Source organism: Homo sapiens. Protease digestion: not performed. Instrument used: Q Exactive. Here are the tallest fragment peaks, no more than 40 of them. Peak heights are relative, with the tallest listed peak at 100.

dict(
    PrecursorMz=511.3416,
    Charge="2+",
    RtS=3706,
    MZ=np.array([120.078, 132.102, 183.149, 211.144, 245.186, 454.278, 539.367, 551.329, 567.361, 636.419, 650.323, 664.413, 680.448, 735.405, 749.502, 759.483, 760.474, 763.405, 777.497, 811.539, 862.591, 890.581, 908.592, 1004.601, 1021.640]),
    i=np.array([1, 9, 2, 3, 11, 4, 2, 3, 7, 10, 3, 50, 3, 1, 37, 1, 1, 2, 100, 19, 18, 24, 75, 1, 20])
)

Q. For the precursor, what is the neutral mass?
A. With 1.00728 as the proton mass, (m/z − 1.00728) × 2 = 1020.669 Da.

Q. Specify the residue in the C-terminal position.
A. That is leucine or isoleucine (L/I).

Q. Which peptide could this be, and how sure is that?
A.
- IPSRLPLLL [98%]

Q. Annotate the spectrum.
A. 132.102 [y1], 245.186 [y2], 811.539 [y7], 908.592 [y8], 211.144 [b2], 454.278 [b4], 567.361 [b5], 664.413 [b6], 777.497 [b7], 890.581 [b8], 759.483 [b7-H2O], 760.474 [b7-NH3], 183.149 [a2], 539.367 [a5], 636.419 [a6], 749.502 [a7], 862.591 [a8], 551.329 [internal-PSRLP]

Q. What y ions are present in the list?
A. y1, y2, y7 and y8.